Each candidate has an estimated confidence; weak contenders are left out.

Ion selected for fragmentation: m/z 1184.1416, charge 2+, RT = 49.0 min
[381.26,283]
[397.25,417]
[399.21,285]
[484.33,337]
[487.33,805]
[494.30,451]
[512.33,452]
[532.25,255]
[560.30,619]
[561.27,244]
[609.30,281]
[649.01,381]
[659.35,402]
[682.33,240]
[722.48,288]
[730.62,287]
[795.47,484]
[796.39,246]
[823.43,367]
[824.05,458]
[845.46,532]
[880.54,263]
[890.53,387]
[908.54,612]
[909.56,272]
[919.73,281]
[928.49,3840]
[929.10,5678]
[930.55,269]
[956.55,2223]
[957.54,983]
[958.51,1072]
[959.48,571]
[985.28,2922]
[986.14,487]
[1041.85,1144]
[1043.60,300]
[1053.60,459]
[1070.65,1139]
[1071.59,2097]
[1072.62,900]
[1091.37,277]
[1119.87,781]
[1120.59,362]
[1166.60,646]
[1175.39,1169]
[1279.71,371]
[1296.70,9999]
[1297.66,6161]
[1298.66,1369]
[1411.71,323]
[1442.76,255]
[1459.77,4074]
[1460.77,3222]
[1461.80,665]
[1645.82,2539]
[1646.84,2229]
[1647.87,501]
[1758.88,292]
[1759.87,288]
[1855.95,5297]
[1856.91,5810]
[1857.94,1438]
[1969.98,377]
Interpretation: EGVILPIWYPENPSLGDKIAR (prob. 99%)
Modifications: none | Molecular formula: C110H171N27O31 | Calculated mass: 2366.2634 Da | Mass error: +2.2 ppm | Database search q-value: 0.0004 | Observed mass: 2366.269 Da | Order taken from the database: E1-V3, P10-E11, P13-L15, G16-D17, K18-R21
Fragment matches:
[381.26,283] b(4)-H2O
[397.25,417] ?
[399.21,285] b(4)
[484.33,337] a(5)
[487.33,805] y(4)
[494.30,451] b(5)-H2O
[512.33,452] b(5)
[532.25,255] ?
[560.30,619] ?
[561.27,244] ?
[609.30,281] b(6)
[649.01,381] y(12)++
[659.35,402] y(6)
[682.33,240] ?
[722.48,288] b(7)
[730.62,287] y(13)++
[795.47,484] ?
[796.39,246] ?
[823.43,367] y(14)++
[824.05,458] ?
[845.46,532] ?
[880.54,263] a(8)
[890.53,387] b(8)-H2O
[908.54,612] b(8)
[909.56,272] b(8) isotope
[919.73,281] ?
[928.49,3840] y(16)++
[929.10,5678] ?
[930.55,269] ?
[956.55,2223] y(9)
[957.54,983] y(9) isotope
[958.51,1072] ?
[959.48,571] ?
[985.28,2922] y(17)++
[986.14,487] ?
[1041.85,1144] y(18)++
[1043.60,300] a(9)
[1053.60,459] ?
[1070.65,1139] y(10)
[1071.59,2097] b(9)
[1072.62,900] b(9) isotope
[1091.37,277] ?
[1119.87,781] ?
[1120.59,362] ?
[1166.60,646] ?
[1175.39,1169] precursor-H2O++
[1279.71,371] ?
[1296.70,9999] y(12)
[1297.66,6161] ?
[1298.66,1369] ?
[1411.71,323] b(12)
[1442.76,255] y(13)-NH3
[1459.77,4074] y(13)
[1460.77,3222] y(13) isotope
[1461.80,665] ?
[1645.82,2539] y(14)
[1646.84,2229] y(14) isotope
[1647.87,501] ?
[1758.88,292] y(15)
[1759.87,288] y(15) isotope
[1855.95,5297] y(16)
[1856.91,5810] y(16) isotope
[1857.94,1438] ?
[1969.98,377] ?

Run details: Sample details: run type: standard; material: synthetic tryptic peptide pool. Data were collected with CID fragmentation on Orbitrap Fusion ETD. The fragment scans are low resolution (about ±0.5 m/z). The sample consists of synthetic peptides.